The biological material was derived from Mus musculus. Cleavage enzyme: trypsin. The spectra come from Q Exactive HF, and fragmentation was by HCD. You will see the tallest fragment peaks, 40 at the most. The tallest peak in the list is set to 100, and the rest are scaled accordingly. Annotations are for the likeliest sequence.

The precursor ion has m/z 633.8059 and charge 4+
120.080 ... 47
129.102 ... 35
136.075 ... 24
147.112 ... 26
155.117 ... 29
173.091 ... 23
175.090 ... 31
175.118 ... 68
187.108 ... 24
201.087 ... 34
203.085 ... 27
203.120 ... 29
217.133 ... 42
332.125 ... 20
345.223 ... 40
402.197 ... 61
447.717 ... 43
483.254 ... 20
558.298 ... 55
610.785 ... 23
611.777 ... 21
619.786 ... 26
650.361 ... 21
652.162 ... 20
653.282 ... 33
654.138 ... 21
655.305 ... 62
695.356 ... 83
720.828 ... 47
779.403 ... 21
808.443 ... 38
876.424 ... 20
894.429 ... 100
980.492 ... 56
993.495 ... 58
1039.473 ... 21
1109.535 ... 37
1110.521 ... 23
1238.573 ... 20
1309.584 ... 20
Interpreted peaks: {"y5": 402.20, "y6 +R": 558.30, "y7 +H": 695.36, "y8 +I": 808.44, "y10 +GD": 980.49, "y11 +E": 1109.54, "y12 +E": 1238.57, "y12(2+)": 619.79, "y13(2+) +A": 655.31, "y14(2+) +M": 720.83, "b6": 650.36, "b7 +E": 779.40, "b8 +D": 894.43, "b8(2+)": 447.72, "b9 +V": 993.50, "y12-18(2+)": 610.79, "b8-18": 876.42, "internal AE-28": 173.09, "internal MA-28": 175.09, "internal AE": 201.09, "internal MA": 203.09, "internal MAE": 332.13}
Best hit: LQGHTLEDVVMAEEGDIHRPGSAA (99%)
Explained intensity: 63%